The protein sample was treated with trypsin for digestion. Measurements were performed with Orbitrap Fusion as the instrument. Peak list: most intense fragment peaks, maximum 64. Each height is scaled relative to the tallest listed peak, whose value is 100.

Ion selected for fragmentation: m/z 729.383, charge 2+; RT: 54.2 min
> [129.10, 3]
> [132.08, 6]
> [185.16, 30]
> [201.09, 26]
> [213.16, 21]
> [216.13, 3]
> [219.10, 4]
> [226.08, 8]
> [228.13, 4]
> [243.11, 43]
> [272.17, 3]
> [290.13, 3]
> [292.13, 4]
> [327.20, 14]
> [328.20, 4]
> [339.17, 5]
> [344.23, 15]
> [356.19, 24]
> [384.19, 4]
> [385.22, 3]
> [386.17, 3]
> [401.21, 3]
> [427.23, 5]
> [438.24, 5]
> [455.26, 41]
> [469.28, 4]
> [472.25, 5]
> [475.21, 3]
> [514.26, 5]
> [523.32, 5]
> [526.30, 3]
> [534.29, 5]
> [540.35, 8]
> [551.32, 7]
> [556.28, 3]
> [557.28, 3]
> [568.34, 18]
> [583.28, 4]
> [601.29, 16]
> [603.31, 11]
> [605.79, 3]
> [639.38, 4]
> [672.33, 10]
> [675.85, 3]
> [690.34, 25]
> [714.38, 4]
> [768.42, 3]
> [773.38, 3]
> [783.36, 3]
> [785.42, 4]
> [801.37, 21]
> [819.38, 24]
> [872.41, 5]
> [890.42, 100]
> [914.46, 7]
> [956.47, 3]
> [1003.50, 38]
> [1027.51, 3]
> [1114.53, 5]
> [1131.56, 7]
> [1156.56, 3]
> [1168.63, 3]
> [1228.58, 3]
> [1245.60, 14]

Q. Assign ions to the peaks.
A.
| m/z | ion |
|---|---|
| 219.10 | y2 |
| 290.13 | y3 |
| 475.21 | y6 |
| 603.31 | y7 |
| 690.34 | y8 |
| 819.38 | y9 |
| 890.42 | y10 |
| 1003.50 | y11 |
| 1131.56 | y12 |
| 1245.60 | y13 |
| 213.16 | b2 |
| 327.20 | b3 |
| 455.26 | b4 |
| 568.34 | b5 |
| 639.38 | b6 |
| 768.42 | b7 |
| 1168.63 | b12 |
| 201.09 | y2-H2O |
| 672.33 | y8-H2O |
| 801.37 | y9-H2O |
| 872.41 | y10-H2O |
| 1114.53 | y12-NH3 |
| 557.28 | y12-H2O(2+) |
| 1228.58 | y13-NH3 |
| 438.24 | b4-NH3 |
| 551.32 | b5-NH3 |
| 675.85 | b14-H2O(2+) |
| 185.16 | a2 |
| 540.35 | a5 |
| 216.13 | internal-SK |
| 228.13 | internal-IN |
| 243.11 | internal-NQ |
| 356.19 | internal-INQ |
| 427.23 | internal-NQIA |
| 469.28 | internal-INQI |

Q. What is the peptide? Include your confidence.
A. VINQIAESKGGAAEA
Conf.: confident, 99%

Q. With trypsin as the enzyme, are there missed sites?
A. 1 skipped, after K9.